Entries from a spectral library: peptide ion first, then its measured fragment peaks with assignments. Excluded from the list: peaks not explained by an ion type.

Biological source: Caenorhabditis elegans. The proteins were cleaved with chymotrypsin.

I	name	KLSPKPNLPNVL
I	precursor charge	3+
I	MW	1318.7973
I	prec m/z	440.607
132.102 = 999 y1;
224.176 = 156 b2-18;
242.187 = 276 b2;
311.173 = 107 PNV internal;
325.188 = 367 PNL internal;
329.219 = 241 b3;
374.723 = 142 b7-17^2;
453.281 = 72 KPNL internal;
488.305 = 97 b9^2;
536.285 = 149 PNLPN internal;
550.337 = 193 PKPNL internal;
554.368 = 172 b5;
765.467 = 135 b7;
850.555 = 322 a8;
860.537 = 78 b8-18;
861.528 = 97 b8-17;
878.550 = 578 b8;
1061.653 = 248 a10;
1089.645 = 289 b10
$$$$
Conf.: 0.99

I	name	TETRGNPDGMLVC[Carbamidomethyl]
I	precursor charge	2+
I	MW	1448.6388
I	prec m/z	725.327
133.043 = 116 imm C(cam);
179.049 = 999 y1;
185.165 = 75 LV-28 internal;
203.103 = 67 a2;
213.087 = 69 b2-18;
213.160 = 31 LV internal;
270.108 = 60 PDG internal;
278.117 = 346 y2;
488.248 = 43 b4;
514.237 = 30 PDGML internal;
631.317 = 55 a6;
641.301 = 56 b6-18;
659.313 = 216 b6;
871.392 = 381 b8;
911.393 = 27 b9-17;
928.414 = 611 b9;
1031.459 = 430 a10;
1041.441 = 30 b10-18;
1059.454 = 652 b10;
1144.544 = 440 a11;
1172.537 = 288 b11;
1243.611 = 217 a12;
1271.609 = 87 b12
$$$$
Conf.: 0.99

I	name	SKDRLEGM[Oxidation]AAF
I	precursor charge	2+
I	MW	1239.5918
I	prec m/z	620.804
120.081 = 219 imm F;
166.087 = 559 y1;
216.135 = 59 b2;
237.124 = 226 y2;
276.102 = 107 GM[Oxidation]A internal;
347.140 = 45 GM[Oxidation]AA internal;
487.264 = 130 b4;
514.263 = 42 DRLE internal;
572.352 = 53 a5;
600.347 = 71 b5;
701.395 = 110 a6;
729.390 = 297 b6;
758.418 = 50 a7;
786.411 = 269 b7;
869.449 = 999 b8-64;
915.438 = 92 b8-18;
933.448 = 736 b8;
940.486 = 941 b9-64;
961.471 = 115 y9-64;
976.489 = 915 a9;
986.475 = 99 b9-18;
1004.484 = 713 b9;
1011.523 = 490 b10-64;
1025.469 = 72 y9;
1047.527 = 326 a10;
1075.520 = 209 b10
$$$$
Conf.: 0.99